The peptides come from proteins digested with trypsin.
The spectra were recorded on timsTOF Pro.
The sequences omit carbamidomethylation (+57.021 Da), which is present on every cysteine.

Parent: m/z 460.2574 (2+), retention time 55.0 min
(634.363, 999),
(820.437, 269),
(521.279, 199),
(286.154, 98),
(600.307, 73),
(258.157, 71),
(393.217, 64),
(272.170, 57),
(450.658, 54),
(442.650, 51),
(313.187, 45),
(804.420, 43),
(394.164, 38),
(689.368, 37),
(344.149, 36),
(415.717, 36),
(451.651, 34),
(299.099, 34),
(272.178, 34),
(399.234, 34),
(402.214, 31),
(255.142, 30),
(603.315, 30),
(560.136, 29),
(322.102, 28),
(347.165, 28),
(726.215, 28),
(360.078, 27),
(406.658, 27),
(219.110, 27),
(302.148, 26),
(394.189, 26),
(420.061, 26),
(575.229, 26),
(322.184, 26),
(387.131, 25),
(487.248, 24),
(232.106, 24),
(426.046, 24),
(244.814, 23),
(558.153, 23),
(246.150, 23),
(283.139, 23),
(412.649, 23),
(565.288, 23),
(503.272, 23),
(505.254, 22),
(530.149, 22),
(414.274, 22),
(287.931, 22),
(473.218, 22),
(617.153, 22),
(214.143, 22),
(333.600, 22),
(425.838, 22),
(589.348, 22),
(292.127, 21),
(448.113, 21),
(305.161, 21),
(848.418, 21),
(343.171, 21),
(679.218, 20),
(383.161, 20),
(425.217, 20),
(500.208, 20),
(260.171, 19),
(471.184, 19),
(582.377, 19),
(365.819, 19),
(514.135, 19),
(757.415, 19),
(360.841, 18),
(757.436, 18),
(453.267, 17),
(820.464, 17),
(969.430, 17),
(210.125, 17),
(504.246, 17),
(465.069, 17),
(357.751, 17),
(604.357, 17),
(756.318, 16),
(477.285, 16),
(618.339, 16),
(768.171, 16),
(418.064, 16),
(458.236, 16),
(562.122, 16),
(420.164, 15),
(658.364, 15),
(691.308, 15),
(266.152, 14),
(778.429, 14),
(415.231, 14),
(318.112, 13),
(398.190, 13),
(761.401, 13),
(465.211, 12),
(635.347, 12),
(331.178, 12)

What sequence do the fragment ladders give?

The precursor at m/z 460.2574, charge 2+, has a neutral mass of 918.500 Da.

y ladder as read from the C-terminus, with water plus a proton (19.018) as the base:
y2 322.184: +303.166 = a gap (could be F + R, in either order)
y3 393.217: +71.033 = A
y4 521.279: +128.062 = Q
y5 634.363: +113.084 = L/I
y6 820.437: +186.074 = W
From the last y ion to the whole peptide (MH+): 99.07 = V

b ladder (N-terminus first), start = proton (1.007):
b2 286.154: +285.147 = a gap (could be E + R, or V + W, in either order)
b3 399.234: +113.080 = L/I

Putting the steps together: VWLQA(303.166 Da). This is not a full sequence. Leu and Ile weigh the same, so both are written L.

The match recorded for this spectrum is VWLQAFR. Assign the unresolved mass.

Gap 303.166 -> FR (303.170)
Peptide mass: 918.508 Da (calculated).

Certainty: 99%
Peak labels: y2 +FR 322.184; y3 +A 393.217; y4 +Q 521.279; y5 +L 634.363; y6 +W 820.437; b2 +VW 286.154; b3 +L 399.234; y2-NH3 305.161; y4-NH3 504.246; y6-NH3^2+ 402.214; a2 258.157; internal AF 219.110; internal QAF 347.165